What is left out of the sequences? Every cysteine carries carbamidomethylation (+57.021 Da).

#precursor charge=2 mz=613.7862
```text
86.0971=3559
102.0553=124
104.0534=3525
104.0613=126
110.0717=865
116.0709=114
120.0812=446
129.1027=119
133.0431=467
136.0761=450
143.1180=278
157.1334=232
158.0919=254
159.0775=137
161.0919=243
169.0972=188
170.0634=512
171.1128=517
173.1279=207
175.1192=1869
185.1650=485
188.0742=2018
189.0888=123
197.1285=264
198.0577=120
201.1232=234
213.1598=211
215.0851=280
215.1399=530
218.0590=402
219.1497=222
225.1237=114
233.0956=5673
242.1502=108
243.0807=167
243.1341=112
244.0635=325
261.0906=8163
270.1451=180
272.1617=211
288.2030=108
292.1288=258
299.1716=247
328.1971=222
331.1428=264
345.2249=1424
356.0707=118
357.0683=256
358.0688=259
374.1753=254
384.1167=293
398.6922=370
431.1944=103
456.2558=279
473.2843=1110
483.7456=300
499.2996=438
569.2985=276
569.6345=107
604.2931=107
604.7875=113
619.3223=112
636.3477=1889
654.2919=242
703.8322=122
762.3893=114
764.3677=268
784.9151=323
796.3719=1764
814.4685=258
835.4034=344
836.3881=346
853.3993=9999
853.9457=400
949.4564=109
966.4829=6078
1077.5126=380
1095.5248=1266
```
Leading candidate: MEIGCYQGLR
Chance of being right: 0.99
Modifications: only the fixed ones
Precursor mass error: -0.4 ppm
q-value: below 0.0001
From protein: Small ribosomal subunit protein uS13 (rpsM, Q0RRP6)
Protein positions: 82-91
Species: Frankia alni
What each peak is: y7 853.3993, b2 261.0906, y8 966.4829, a2 233.0956, Imm-L/I 86.0971, Imm-M 104.0534, y5 636.3477, y1 175.1192, y6 796.3719, y3 345.2249, y9 1095.5248, y4 473.2843, internal EI-CO 215.1399, internal IG 171.1128, Imm-C(cam) 133.0431, Imm-Y 136.0761, internal GC 218.0590, y9-H2O 1077.5126, y6^2 398.6922, y8^2 483.7456, y4-NH3 456.2558, internal IG-CO 143.1180, internal IGC 331.1428, internal YQ 292.1288, b3 374.1753, y1-NH3 158.0919, internal QGL 299.1716, y3-NH3 328.1971, b2-H2O 243.0807, Imm-E 102.0553, internal EI-H2O 225.1237, prec-H2O^2 604.7875, internal EI 243.1341, y5-NH3 619.3223, y8-NH3 949.4564, y2 288.2030, b4 431.1944

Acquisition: Species: Frankia alni ACN14a. Conditions of this sample: strain: ACN14a. The proteins underwent trypsin digestion. Instrument of acquisition: Q Exactive.